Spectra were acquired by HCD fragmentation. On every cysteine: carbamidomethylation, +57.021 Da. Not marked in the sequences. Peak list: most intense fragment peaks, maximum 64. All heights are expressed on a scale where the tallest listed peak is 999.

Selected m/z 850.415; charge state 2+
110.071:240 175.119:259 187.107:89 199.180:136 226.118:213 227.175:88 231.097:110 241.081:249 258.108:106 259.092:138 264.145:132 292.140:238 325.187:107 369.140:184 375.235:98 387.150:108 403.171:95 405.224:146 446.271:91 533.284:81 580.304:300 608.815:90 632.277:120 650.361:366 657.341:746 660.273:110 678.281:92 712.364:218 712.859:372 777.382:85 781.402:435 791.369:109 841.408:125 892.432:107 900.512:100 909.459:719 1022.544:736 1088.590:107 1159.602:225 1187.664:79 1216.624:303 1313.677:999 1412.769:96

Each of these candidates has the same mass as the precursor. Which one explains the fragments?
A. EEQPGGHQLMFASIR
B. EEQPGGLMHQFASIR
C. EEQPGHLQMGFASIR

EEQPGHLQMGFASIR, candidate C.

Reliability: almost certain, 99%
Annotated peaks: 1313.68 -> y12; 657.34 -> y12++; 1022.54 -> y9; 909.46 -> y8; 781.40 -> y7; 712.86 -> y13-NH3++; 650.36 -> y6; 1216.62 -> y11; 580.30 -> y10++; 175.12 -> y1; 241.08 -> b2-H2O; 110.07 -> imm(H); 292.14 -> PGH internal; 1159.60 -> y10; 712.36 -> y13-H2O++; 226.12 -> QP internal; 369.14 -> b3-H2O; 405.22 -> PGHL internal; 259.09 -> b2; 841.41 -> prec-H2O++; 660.27 -> b6-H2O; 231.10 -> a2; 791.37 -> b7; 387.15 -> b3; 892.43 -> y8-NH3; 258.11 -> EQ internal; 375.24 -> y3; 678.28 -> b6; 446.27 -> y4; 608.82 -> y11++; 777.38 -> y14-NH3++; 533.28 -> PGHLQ internal